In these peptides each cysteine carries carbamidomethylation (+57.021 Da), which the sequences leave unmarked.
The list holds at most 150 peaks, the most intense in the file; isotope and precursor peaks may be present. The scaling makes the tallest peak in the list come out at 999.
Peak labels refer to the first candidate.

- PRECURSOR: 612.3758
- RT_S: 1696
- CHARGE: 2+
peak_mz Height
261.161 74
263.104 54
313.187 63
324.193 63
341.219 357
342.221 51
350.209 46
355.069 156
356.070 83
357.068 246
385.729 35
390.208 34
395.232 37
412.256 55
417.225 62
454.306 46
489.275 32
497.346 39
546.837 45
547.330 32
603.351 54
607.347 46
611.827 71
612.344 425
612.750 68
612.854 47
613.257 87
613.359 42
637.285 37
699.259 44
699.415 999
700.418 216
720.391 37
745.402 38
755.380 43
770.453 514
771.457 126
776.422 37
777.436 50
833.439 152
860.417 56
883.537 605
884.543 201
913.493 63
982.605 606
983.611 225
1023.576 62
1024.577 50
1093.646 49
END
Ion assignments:
390.208	y(3) +TNR
489.275	y(4) +V
699.415	y(6) +PL
350.209	y(6)++
770.453	y(7) +A
385.729	y(7)++
883.537	y(8) +L
982.605	y(9) +V
341.219	b(3) +LQV
454.306	b(4) +L
1093.646	y(10)-NH3
546.837	y(10)-H2O++
324.193	b(3)-NH3
412.256	int. QVLA
342.221	b(3) 13C
700.418	y(6) 13C
771.457	y(7) 13C
884.543	y(8) 13C
983.611	y(9) 13C
Best hit: LQVLAPLVTNR [0.99]
Modifications: none | Elemental formula: C55H98N16O15 | Theoretical neutral mass: 1222.7398 Da | Precursor error: -2.2 ppm | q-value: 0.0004 | Source protein: UvrABC system protein A (uvrA, Q1D945) | Residues: 151-161 | Protein's organism: Myxococcus xanthus | Observed mass: 1222.737 Da | Residues whose order the peaks leave open: L1-Q2, P6-L7, T9-R11

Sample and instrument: Taxonomy: Myxococcus xanthus DK 1622. Sample conditions: strain: DK1622 background; material: cells. Proteins were subjected to digestion with trypsin. Precursors were fragmented using HCD; instrument: Orbitrap Exploris 480.